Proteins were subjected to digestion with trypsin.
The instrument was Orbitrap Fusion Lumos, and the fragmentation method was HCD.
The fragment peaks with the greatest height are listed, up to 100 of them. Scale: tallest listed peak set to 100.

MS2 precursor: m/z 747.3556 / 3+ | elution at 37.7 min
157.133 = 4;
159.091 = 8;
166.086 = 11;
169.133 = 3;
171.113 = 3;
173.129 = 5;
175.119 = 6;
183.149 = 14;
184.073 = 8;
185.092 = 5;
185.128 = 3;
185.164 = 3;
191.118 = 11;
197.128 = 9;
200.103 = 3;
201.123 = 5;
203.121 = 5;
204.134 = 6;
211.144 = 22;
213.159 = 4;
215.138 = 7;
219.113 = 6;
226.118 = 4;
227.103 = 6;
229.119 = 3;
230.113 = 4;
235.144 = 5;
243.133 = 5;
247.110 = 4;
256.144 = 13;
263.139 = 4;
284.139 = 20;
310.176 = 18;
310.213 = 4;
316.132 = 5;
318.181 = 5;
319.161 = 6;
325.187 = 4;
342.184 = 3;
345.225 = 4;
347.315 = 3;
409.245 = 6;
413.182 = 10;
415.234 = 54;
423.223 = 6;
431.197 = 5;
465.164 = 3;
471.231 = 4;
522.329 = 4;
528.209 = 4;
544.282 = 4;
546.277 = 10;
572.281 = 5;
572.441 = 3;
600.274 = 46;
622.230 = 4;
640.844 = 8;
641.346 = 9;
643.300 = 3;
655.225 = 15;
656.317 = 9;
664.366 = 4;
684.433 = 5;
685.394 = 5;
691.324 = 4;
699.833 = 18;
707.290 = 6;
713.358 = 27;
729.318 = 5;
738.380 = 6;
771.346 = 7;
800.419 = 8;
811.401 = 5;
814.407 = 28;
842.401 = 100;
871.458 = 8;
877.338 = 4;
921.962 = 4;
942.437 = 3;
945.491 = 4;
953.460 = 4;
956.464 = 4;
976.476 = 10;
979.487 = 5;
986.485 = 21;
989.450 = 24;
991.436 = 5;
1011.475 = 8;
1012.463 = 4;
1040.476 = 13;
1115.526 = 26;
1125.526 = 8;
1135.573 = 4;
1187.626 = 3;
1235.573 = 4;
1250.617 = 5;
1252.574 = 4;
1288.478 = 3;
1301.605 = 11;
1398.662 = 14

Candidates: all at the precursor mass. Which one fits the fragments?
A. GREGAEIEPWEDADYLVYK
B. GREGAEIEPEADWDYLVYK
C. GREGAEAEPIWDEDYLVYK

The answer is A. In terms of matched b and y ions, the counts are 16 for A, 13 for B and 7 for C.

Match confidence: 0.99
Peak assignments:
W immonium 159.091
y2 310.176
y3 409.245
internal-EPW 413.182
internal-DADY 465.164
b5 471.231
y4 522.329
internal-PWED 528.209
a6 572.281
b6 600.274
y5 685.394
y11-NH3²⁺ 691.324
y11²⁺ 699.833
b7 713.358
y6 800.419
a8 814.407
b8 842.401
y7 871.458
y8 986.485
y9 1115.526
b10 1125.526
y10 1301.605
y11 1398.662